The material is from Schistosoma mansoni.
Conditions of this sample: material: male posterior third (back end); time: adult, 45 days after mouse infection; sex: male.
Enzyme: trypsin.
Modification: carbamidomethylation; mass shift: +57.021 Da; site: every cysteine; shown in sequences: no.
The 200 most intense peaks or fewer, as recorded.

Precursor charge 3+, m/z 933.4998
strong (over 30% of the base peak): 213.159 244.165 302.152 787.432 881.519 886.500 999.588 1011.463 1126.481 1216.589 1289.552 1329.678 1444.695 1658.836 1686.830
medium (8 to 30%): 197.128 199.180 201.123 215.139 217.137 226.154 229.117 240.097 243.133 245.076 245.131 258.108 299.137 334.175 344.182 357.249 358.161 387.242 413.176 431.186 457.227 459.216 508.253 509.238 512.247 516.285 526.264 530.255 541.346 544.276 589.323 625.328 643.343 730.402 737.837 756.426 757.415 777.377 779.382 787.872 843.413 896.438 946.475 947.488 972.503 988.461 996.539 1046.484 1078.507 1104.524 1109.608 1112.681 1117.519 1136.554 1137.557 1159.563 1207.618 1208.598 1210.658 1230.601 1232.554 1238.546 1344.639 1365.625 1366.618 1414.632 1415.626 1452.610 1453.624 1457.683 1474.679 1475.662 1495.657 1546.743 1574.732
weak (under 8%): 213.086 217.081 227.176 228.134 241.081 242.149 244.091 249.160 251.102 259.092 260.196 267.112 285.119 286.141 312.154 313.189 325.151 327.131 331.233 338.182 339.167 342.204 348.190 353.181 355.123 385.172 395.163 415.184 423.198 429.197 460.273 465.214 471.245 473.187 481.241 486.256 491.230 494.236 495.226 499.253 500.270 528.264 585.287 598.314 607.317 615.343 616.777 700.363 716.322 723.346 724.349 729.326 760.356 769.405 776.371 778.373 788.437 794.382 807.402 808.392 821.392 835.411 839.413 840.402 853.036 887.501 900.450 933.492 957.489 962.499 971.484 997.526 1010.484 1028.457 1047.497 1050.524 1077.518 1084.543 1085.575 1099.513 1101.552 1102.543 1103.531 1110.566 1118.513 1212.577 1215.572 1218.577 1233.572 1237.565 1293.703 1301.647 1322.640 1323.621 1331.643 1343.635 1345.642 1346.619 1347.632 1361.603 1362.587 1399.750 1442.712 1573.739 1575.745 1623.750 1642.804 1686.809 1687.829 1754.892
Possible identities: {"VLEDAGMKKEDIDEIILVGGSTQIPK": 0.99}
Monoisotopic mass: 2797.4783 Da | Explained intensity: 32% | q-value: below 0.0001 | From protein: Putative heat shock protein 70 (Hsp70) (G4V910) | Protein's organism: Schistosoma mansoni | Neutral mass: 2797.478 Da | Residues whose order the peaks leave open: V1-L2, G20-Q23, P25-K26
Ions assigned:
m/z 213.159: b2
m/z 226.154: y2-H2O
m/z 244.091: internal-DAG
m/z 244.165: y2
m/z 342.204: b3
m/z 357.249: y3
m/z 358.161: internal-LED
m/z 429.197: internal-LEDA
m/z 457.227: b4
m/z 471.245: internal-IDEI
m/z 473.187: internal-EDID
m/z 486.256: internal-KEDI
m/z 500.270: a5
m/z 528.264: b5
m/z 585.287: b6
m/z 716.322: b7
m/z 730.402: y7
m/z 769.405: y8-H2O
m/z 787.432: y8
m/z 788.437: y8 M+1
m/z 835.411: b15-NH3++
m/z 886.500: y9
m/z 887.501: y9 M+1
m/z 900.450: b16++
m/z 933.492: prec+++
m/z 972.503: b9
m/z 997.526: b18-H2O++
m/z 999.588: y10
m/z 1084.543: b10-NH3
m/z 1101.552: b10
m/z 1112.681: y11
m/z 1216.589: b11
m/z 1329.678: b12
m/z 1399.750: prec++
m/z 1444.695: b13
m/z 1573.739: b14
m/z 1574.732: b14 M+1
m/z 1575.745: b14 M+2
m/z 1658.836: a15
m/z 1686.830: b15
m/z 1687.829: b15 M+1
Further peaks fit a co-eluting peptide: AIYYM[+15.9949]TLDPSGVPVGLR/2 at m/z 934.49, with b3 348.190, y5 541.346, y9 881.519, y10 996.539